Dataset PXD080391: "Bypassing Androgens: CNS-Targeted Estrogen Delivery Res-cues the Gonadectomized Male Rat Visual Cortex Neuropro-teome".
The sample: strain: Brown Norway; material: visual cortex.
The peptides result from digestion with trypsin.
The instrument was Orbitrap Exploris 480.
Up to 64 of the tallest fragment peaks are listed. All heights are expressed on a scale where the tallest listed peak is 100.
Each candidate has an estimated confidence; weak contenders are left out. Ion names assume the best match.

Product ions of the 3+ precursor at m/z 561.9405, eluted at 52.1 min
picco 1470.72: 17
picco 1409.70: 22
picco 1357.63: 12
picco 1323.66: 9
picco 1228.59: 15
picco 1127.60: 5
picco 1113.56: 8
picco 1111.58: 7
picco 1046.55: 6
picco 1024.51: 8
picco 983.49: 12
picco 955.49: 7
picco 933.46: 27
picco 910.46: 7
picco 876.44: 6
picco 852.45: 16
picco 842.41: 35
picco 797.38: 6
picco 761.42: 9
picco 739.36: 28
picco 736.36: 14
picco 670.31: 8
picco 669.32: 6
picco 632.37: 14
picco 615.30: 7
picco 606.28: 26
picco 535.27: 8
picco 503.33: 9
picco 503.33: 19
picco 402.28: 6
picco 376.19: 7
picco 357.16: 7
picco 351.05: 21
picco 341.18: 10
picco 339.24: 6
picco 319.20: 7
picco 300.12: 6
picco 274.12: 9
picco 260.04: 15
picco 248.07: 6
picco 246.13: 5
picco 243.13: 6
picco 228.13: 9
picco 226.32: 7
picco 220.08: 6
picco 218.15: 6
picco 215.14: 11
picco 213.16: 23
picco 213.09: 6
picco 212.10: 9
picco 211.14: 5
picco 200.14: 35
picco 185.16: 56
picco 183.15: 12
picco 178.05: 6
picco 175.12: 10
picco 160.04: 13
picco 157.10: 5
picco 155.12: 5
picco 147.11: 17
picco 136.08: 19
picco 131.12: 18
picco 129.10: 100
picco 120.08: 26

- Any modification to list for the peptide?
  Yes; carbamidomethylation on C2.

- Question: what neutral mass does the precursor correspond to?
  The m/z less the proton mass (1.00728), all multiplied by 3, is 1682.800 Da.

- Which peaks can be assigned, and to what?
  147.11 = y1 +K | 218.15 = y2 +A | 319.20 = y3 +T | 535.27 = y5 +SE | 739.36 = y7 +GF | 852.45 = y8 +I | 983.49 = y9 +M | 1111.58 = y10 +K | 1323.66 = y12 +PD | 274.12 = b2 +IC[+57.0215] | 129.10 = y1-H2O | 200.14 = y2-H2O | 246.13 = a2 | 842.41 = precursor^2 | 120.08 = imm F

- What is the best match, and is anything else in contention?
  IC[+57.0215]SPDKMIGFSETAK
Reliability: near certain

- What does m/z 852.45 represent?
  At m/z 852.45: y8, corresponding to the last 8 residues (IGFSETAK), charge 1+.

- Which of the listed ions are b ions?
  b2.

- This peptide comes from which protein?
  Vesicle-fusing ATPase (Nsf, Q9QUL6), residues 567 to 581.

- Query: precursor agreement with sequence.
  The mass error is -0.7 ppm, as the calculated m/z is 561.9409.